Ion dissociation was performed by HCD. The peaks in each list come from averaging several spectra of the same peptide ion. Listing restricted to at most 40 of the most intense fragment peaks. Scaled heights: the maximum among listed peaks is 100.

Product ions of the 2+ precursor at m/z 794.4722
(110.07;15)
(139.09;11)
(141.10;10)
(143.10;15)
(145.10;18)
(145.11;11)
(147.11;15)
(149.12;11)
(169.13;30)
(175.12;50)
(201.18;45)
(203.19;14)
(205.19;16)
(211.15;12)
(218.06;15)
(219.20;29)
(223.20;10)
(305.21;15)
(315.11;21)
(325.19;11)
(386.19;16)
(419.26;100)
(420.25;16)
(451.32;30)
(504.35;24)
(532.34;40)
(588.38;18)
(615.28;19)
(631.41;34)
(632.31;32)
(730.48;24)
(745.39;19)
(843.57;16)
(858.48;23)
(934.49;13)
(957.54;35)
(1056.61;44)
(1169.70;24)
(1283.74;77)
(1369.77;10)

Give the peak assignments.
175.12 is y1 | 632.31 is y6 | 745.39 is y7 | 858.48 is y8 | 957.54 is y9 | 1056.61 is y10 | 1169.70 is y11 | 419.26 is b1 | 532.34 is b2 | 631.41 is b3 | 730.48 is b4 | 843.57 is b5 | 615.28 is y6-NH3 | 504.35 is a2 | 211.15 is LP internal | 305.21 is cleaved tag | 420.25 is b1 13C

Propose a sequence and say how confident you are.
[iTRAQ8plex]-NIVVILPSSGER [confident]

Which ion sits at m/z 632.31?
m/z 632.31 is due to y6, that is, the last 6 residues (PSSGER), charge 1+.